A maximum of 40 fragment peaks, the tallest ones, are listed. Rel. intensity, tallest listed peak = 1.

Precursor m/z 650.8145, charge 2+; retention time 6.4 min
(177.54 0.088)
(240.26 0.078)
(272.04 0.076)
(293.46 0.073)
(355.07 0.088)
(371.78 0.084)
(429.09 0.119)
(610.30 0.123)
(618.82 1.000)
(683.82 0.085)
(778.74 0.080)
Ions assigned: [(610.30, "b5")]
Ranking:
1) YVAEFSDDINK (unlikely, 35%)
Neutral mass: 1299.614 Da

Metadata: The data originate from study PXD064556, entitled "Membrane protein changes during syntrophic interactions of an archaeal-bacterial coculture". Organisms in this study: Nitratidesulfovibrio vulgaris str. Hildenborough and Methanococcus maripaludis S2. The protease used was trypsin. Spectra from Orbitrap Exploris 480, fragmentation method HCD.